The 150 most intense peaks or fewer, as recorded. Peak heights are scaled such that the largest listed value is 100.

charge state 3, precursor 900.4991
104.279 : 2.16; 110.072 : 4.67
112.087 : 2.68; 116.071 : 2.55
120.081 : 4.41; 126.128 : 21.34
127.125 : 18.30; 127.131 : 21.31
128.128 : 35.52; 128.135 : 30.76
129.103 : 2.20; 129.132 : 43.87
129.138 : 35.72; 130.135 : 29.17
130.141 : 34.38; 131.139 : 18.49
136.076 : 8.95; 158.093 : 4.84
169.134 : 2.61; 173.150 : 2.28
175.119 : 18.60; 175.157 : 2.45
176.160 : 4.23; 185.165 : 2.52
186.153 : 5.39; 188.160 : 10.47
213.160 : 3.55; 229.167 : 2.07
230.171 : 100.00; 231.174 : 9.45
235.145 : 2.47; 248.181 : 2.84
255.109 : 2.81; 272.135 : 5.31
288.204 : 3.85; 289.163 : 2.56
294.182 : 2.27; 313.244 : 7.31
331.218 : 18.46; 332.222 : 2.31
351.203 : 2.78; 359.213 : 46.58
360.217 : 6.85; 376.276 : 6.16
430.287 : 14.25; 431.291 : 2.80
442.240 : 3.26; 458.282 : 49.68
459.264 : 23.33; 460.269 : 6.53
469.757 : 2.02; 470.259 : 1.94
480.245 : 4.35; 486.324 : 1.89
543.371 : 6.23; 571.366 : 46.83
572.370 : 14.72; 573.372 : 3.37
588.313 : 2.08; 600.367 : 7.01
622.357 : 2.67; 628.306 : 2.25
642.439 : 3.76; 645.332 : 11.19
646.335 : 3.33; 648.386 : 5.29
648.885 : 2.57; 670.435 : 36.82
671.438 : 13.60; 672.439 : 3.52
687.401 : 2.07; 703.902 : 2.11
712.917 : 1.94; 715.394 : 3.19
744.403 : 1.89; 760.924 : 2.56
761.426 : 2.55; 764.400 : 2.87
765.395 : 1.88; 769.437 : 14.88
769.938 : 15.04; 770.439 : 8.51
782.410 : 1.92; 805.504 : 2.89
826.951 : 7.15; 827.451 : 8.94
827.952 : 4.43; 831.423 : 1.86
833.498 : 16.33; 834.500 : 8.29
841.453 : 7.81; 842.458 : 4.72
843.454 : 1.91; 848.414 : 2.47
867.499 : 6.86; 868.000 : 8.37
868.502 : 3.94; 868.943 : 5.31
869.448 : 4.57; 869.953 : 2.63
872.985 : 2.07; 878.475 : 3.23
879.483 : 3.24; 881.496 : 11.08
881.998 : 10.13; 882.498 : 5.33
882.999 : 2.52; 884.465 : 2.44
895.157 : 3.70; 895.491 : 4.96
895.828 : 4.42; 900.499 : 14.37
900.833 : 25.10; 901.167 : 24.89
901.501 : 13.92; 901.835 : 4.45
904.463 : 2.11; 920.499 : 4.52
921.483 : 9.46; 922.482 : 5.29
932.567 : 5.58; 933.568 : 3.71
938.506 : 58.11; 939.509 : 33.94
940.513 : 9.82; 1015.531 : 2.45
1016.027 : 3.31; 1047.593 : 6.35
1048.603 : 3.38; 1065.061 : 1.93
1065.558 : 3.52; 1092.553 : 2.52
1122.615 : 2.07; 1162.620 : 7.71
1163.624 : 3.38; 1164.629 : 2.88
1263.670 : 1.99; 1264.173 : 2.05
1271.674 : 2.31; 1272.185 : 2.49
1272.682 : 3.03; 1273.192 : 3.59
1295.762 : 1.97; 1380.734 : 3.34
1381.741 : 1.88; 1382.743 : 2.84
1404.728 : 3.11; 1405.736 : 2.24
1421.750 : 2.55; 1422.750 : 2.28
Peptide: [TMT6plex]-EVIVYVDDNQK[TMT6plex]PPVGEGLNR (99%)
Mods: a TMT 6/10/11-plex tag on the N-terminus and a TMT 6/10/11-plex tag on K11
Mass error: +2.2 ppm
Protein match: Nuclear pore complex protein Nup98-Nup96 (Nup98, Q6PFD9)
Residues: 798-817
Neutral mass: 2698.475 Da
Order not shown by the fragments: N9-Q10, G17-L18
Annotated peaks: [(112.09, "imm R-NH3"), (126.13, "tag reporter"), (127.13, "tag reporter"), (127.13, "tag reporter"), (128.13, "tag reporter"), (128.14, "tag reporter"), (129.13, "tag reporter"), (129.14, "tag reporter"), (130.14, "tag reporter"), (130.14, "tag reporter"), (131.14, "tag reporter"), (136.08, "imm Y"), (158.09, "y1-NH3"), (175.12, "y1"), (185.17, "int. VI-CO"), (213.16, "int. VI"), (230.17, "tag ion"), (231.17, "tag ion isotope"), (272.14, "y2-NH3"), (289.16, "y2"), (294.18, "int. PPV"), (331.22, "a1"), (332.22, "a1 isotope"), (351.20, "int. PPVG"), (359.21, "b1"), (360.22, "b1 isotope"), (430.29, "a2"), (431.29, "a2 isotope"), (442.24, "y4-NH3"), (458.28, "b2"), (459.26, "y4"), (460.27, "y4 isotope"), (469.76, "y9++"), (470.26, "y9++ isotope"), (480.25, "int. PPVGE"), (486.32, "int. QK[TMT6plex]"), (543.37, "a3"), (571.37, "b3"), (572.37, "b3 isotope"), (573.37, "b3 2nd isotope"), (588.31, "y5"), (600.37, "int. NQK[TMT6plex]"), (628.31, "y6-NH3"), (642.44, "a4"), (645.33, "y6"), (646.34, "y6 isotope"), (648.39, "y10++"), (648.89, "y10++ isotope"), (670.44, "b4"), (671.44, "b4 isotope"), (672.44, "b4 2nd isotope"), (703.90, "y11-NH3++"), (715.39, "int. DNQK[TMT6plex]"), (744.40, "y7"), (760.92, "y12-NH3++"), (761.43, "y12-NH3++ isotope"), (769.44, "y12++"), (769.94, "y12++ isotope"), (770.44, "y12++ 2nd isotope"), (805.50, "a5"), (826.95, "y13++"), (827.45, "y13++ isotope"), (827.95, "y13++ 2nd isotope"), (833.50, "b5"), (834.50, "b5 isotope"), (841.45, "y8"), (842.46, "y8 isotope"), (843.45, "y8 2nd isotope"), (872.99, "b11-NH3++"), (881.50, "b11++"), (882.00, "b11++ isotope"), (882.50, "b11++ 2nd isotope"), (883.00, "b11++ 3rd isotope"), (884.47, "y14++"), (900.50, "p+++"), (900.83, "p+++ isotope"), (901.17, "p+++ 2nd isotope"), (901.50, "p+++ 3rd isotope"), (920.50, "y9-H2O"), (921.48, "y9-NH3"), (922.48, "y9-NH3 isotope"), (932.57, "b6"), (933.57, "b6 isotope"), (938.51, "y9"), (939.51, "y9 isotope"), (940.51, "y9 2nd isotope"), (1015.53, "y16++"), (1016.03, "y16++ isotope"), (1047.59, "b7"), (1048.60, "b7 isotope"), (1065.06, "y17++"), (1065.56, "y17++ isotope"), (1162.62, "b8"), (1163.62, "b8 isotope"), (1164.63, "b8 2nd isotope"), (1295.76, "y10"), (1404.73, "b10"), (1405.74, "b10 isotope")]

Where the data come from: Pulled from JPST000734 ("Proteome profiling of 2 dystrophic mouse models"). This one is from Mus musculus. Recorded for this sample: strain: C57BL/6 background; material: tibialis anterior muscle; health: mixed: healthy and Duchenne muscular dystrophy models; multiplexed genotypes: wild type, mdx, mdx52 (3 mice each); fraction: IEF fraction 32. Proteins were digested with trypsin. MS/MS on Q Exactive, fragmentation by HCD.